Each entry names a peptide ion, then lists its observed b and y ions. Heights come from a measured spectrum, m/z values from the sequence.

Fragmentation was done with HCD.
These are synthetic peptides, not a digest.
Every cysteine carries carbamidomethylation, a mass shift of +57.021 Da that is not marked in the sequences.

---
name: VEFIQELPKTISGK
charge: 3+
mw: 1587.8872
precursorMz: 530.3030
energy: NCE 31
Mz: [730.446, 680.895, 229.118, 550.819, 607.361, 972.572, 745.417, 843.530, 1100.631, 542.805, 291.166, 505.298, 365.727, 204.134, 376.187, 1084.604, 422.269, 404.250, 633.393, 147.113, 486.790, 1213.715, 489.271]
int: [100, 82, 76, 46, 42, 41, 33, 32, 28, 26, 17, 11, 11, 9, 8, 8, 7, 6, 5, 5, 5, 3, 1]
label: ["y7", "y12^2", "b2", "y10^2", "y11^2", "y9", "y13^2", "y8", "y10", "b9^2", "y3", "y5", "y7^2", "y2", "b3", "b9", "y8^2", "y4", "y6", "y1", "y9^2", "y11", "b4"]

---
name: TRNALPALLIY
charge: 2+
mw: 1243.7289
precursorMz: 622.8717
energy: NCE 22
Mz: [475.793, 950.578, 419.251, 532.335, 295.165, 837.494, 556.320, 689.423, 182.081, 1063.662, 408.249, 724.410, 362.709, 521.333, 443.236, 653.373, 802.507, 327.190, 258.156, 372.199]
int: [100, 41, 34, 33, 20, 17, 10, 5, 3, 2, 2, 2, 1, 1, 1, 1, 1, 1, 1, 1]
label: ["b9^2", "b9", "b8^2", "b10^2", "y2", "b8", "b5", "y6", "y1", "b10", "y3", "b7", "b7^2", "y4", "b4", "b6", "y7", "b6^2", "b2", "b3"]

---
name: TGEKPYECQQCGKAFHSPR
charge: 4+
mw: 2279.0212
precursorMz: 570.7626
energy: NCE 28
Mz: [530.261, 622.279, 726.998, 594.291, 738.335, 805.373, 658.320, 492.559, 664.977, 932.914, 359.204, 159.076, 450.246, 707.991, 496.263, 403.190, 714.368, 483.205, 676.330, 288.119, 611.264, 965.403, 547.235, 248.635, 702.644, 802.856, 272.172, 641.282, 884.388, 819.356, 535.573, 546.573, 892.890, 1093.462, 357.688, 416.214, 338.669, 396.529, 643.331, 439.216, 421.735, 353.843, 175.119, 322.169]
int: [100, 94, 89, 67, 55, 52, 48, 42, 39, 35, 34, 31, 28, 27, 27, 27, 21, 20, 20, 19, 16, 15, 14, 14, 14, 13, 13, 13, 12, 12, 9, 9, 9, 8, 8, 8, 8, 8, 8, 7, 5, 5, 5, 5]
label: ["y9^2", "y15^3", "y18^3", "y10^2", "y12^2", "b7", "y11^2", "y12^3", "y16^3", "y15^2", "y3", "b2", "y8^2", "y17^3", "y4", "b7^2", "y6", "b8^2", "b6", "b3", "b10^2", "b8", "b9^2", "y4^2", "b18^3", "y13^2", "y2", "b16^3", "y14^2", "b14^2", "y13^3", "b14^3", "b15^2", "b9", "y6^2", "b4", "b6^2", "y10^3", "y5", "y11^3", "y7^2", "y9^3", "y1", "y5^2"]

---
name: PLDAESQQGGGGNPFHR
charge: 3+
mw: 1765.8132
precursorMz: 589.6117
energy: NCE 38
Mz: [898.428, 175.119, 556.299, 326.171, 526.251, 841.406, 459.246, 784.385, 312.178, 397.208, 1026.486, 211.144, 727.363, 613.283, 278.653, 741.341, 670.342, 421.207, 621.292]
int: [100, 97, 89, 53, 52, 45, 32, 29, 28, 27, 26, 24, 22, 17, 12, 11, 11, 9, 9]
label: ["y9", "y1", "y4", "b3", "b5", "y8", "y3", "y7", "y2", "b4", "y10", "b2", "y6", "b6", "y4^2", "b7", "y5", "y8^2", "y12^2"]

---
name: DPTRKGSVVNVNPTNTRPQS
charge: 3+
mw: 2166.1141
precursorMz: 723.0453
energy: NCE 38
Mz: [900.453, 1014.496, 803.401, 702.353, 450.730, 331.161, 527.786, 470.764, 1054.564, 841.453, 940.521, 588.310, 213.087, 577.320, 1113.565, 487.262, 106.050, 1267.675, 421.230, 742.384, 1227.608, 314.135, 634.341]
int: [100, 34, 24, 22, 14, 14, 14, 11, 10, 9, 8, 7, 7, 7, 6, 6, 6, 5, 5, 5, 4, 4, 3]
label: ["y8", "y9", "y7", "y6", "y8^2", "y3", "b10^2", "b9^2", "b10", "b8", "b9", "y5", "b2", "b11^2", "y10", "y4", "y1", "b12", "b8^2", "b7", "y11", "b3", "b12^2"]

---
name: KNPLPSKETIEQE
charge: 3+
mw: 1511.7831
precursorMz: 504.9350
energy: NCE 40
Mz: [148.060, 453.282, 243.145, 340.198, 637.367, 498.280, 276.119, 995.552, 894.504, 550.335, 765.462]
int: [100, 41, 37, 21, 9, 8, 7, 5, 4, 3, 3]
label: ["y1", "b4", "b2", "b3", "b6", "b9^2", "y2", "b9", "b8", "b5", "b7"]

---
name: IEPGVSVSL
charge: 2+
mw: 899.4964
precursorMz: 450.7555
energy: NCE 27
Mz: [219.134, 132.102, 243.134, 658.377, 682.377, 496.277, 583.309]
int: [100, 93, 31, 26, 16, 14, 12]
label: ["y2", "y1", "b2", "y7", "b7", "b5", "b6"]